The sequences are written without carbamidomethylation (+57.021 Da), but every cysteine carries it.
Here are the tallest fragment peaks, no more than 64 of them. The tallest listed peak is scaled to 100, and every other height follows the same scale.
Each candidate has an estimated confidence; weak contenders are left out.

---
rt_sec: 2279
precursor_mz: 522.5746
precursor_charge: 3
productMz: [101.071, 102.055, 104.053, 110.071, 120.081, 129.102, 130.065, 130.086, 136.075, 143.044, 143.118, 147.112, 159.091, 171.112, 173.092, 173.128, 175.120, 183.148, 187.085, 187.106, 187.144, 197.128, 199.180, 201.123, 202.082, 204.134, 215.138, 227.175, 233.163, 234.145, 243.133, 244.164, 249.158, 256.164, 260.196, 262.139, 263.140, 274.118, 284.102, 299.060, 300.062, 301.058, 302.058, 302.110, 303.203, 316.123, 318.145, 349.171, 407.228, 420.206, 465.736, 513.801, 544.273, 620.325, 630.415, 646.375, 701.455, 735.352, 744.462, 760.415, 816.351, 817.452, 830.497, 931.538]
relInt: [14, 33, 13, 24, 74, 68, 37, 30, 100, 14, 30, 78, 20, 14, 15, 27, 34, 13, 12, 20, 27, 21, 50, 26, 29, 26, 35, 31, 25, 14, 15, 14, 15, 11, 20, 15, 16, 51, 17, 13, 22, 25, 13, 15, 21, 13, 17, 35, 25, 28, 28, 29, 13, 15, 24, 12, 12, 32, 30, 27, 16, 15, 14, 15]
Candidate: SNNWSLEDVTASDK
Confidence in the match: 99%
Modified residues: none
Molecular formula: C65H100N18O27
Monoisotopic mass: 1564.7005 Da
Precursor error: +0.9 ppm
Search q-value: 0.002
Measured neutral mass: 1564.702 Da
Residues whose order the peaks leave open: S1-N2, W4-E7, V9-T10
Assigned peaks: 102.06 = imm(E); 129.10 = y1-18; 130.09 = y1-17; 147.11 = y1; 159.09 = imm(W); 202.08 = b2; 262.14 = y2; 316.12 = b3; 349.17 = y3; 420.21 = y4; 620.33 = y6; 735.35 = y7

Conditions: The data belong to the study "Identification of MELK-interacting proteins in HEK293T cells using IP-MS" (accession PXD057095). Species sampled: Homo sapiens. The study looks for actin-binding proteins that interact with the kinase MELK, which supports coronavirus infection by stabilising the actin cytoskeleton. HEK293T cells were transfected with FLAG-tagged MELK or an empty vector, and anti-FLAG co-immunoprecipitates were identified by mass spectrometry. For digestion, trypsin was used. Measured on Q Exactive HF (HCD).